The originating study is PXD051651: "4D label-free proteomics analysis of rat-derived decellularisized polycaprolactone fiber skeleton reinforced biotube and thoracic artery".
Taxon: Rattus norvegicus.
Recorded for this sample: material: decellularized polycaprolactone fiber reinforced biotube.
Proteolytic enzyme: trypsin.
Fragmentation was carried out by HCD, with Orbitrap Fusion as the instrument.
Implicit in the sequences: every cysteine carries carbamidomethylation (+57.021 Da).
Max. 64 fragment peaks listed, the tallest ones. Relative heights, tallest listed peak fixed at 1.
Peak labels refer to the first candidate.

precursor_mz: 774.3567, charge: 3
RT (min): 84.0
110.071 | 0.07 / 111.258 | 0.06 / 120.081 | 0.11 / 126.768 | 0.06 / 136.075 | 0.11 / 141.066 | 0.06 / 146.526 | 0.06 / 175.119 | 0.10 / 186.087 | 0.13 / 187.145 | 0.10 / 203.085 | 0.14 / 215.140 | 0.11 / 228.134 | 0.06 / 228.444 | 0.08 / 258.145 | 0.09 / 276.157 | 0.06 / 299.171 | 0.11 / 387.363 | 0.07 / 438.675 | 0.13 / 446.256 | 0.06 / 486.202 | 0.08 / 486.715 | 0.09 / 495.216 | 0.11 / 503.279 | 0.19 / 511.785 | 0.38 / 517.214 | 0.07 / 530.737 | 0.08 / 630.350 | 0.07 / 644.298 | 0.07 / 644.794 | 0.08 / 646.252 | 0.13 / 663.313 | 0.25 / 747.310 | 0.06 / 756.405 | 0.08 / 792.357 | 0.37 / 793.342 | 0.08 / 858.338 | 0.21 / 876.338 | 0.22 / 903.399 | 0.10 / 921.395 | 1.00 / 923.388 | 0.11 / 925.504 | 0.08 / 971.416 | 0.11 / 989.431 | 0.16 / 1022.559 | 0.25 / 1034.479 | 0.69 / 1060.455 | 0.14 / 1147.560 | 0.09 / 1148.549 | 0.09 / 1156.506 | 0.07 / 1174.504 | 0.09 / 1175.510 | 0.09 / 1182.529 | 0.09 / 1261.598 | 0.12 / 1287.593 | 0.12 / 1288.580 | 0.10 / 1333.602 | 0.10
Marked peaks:
ion	m/z
y2 +EK	276.16
y4 +GL	446.26
y5 +G	503.28
y6 +C	663.31
y7 +E	792.36
y8 +E	921.40
y9 +I	1034.48
y10 +L	1147.56
y11 +N	1261.60
b2 +MA	203.09
b6	646.25
b8 +ET	876.34
b9 +I	989.43
b10 +A	1060.46
b11 +N	1174.50
b12 +L	1287.59
y2-H2O	258.15
y8-H2O	903.40
b8-H2O	858.34
b9-H2O	971.42
b11-H2O	1156.51
internal AN	186.09
internal TI-CO	187.15
internal TI	215.14
internal NL	228.13
internal IAN	299.17
b11 M+1	1175.51
Top hit: MAEDQAETIANLIEECGGLEK (99%)
Modified residues: only the fixed ones
Precursor mass error: -3.4 ppm
Bonds covered: 13 of 20
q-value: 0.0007
Species: Rattus norvegicus
Measured neutral mass: 2320.048 Da
Order taken from the database: M1-A2, E3-A6, E7-T8, G18-L19, E20-K21